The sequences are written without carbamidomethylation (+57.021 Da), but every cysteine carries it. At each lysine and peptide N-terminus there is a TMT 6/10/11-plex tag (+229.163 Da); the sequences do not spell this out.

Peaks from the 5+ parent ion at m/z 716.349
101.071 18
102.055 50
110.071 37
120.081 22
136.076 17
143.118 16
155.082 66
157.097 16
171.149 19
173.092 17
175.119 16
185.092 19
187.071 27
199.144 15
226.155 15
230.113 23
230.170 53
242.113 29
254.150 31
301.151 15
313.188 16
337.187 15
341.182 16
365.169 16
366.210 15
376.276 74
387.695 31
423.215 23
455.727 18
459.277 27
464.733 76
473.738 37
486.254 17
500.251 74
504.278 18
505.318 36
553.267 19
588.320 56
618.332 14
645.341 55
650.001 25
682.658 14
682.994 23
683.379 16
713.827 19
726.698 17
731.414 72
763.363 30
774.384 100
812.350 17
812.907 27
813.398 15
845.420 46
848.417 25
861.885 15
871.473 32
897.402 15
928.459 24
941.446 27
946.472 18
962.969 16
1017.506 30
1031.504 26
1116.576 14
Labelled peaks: 774.384 b6, 376.276 y1, 731.414 y4, 155.082 internal-PG, 588.320 b4, 645.341 b5, 230.170 whole tag, 102.055 E immonium, 845.420 b7, 110.071 H immonium, 505.318 y2, 871.473 y6-H3PO4, 254.150 internal-PGV, 1017.506 b9, 763.363 y11-H3PO4 2+, 242.113 internal-SPG, 459.277 b3, 187.071 internal-EG, 1031.504 y7-H3PO4, 848.417 y13-H3PO4 2+, 928.459 b8-H2O, 230.113 internal-TQ, 185.092 internal-SP, 713.827 y10-H3PO4 2+, 171.149 internal-VV-CO, 946.472 b8, 101.071 Q immonium, 812.350 y11 2+, 173.092 internal-AT, 962.969 y15-H3PO4 2+, 157.097 internal-GV, 341.182 internal-VSPG, 301.151 internal-TQA, 366.210 y4 2+, 897.402 y13 2+, 199.144 internal-VV, 861.885 y12 2+, 1116.576 b10
Shortlist:
- ASAEGEATAVVSPGVTQAVVEEHCAS[Phospho]PEEK 0.99
Formula: C142[13C]8H244N37[15N]2O57PS
Bonds covered: 14 of 29
From protein: Microtubule-associated protein 1B (Map1b, P15205)
Position in protein: 1280-1309
Measured neutral mass: 3576.709 Da
Order not fixed by the main ion series: A1-A3, V11-Q17, V20-S26, P27-E28

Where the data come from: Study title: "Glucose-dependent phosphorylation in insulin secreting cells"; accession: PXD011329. The material is from Rattus norvegicus. Sample details: strain: INS-1E; material: cell lysate; medium: Krebs-Ringer bicarbonate HEPES buffer; extract: TiO2 phosphopeptide-enriched; multiplexed conditions: high glucose 16.7 mM and low glucose 2.5 mM at 5, 30 and 60 min. The proteins had been digested by trypsin. Mass spectrometer: LTQ Orbitrap Elite.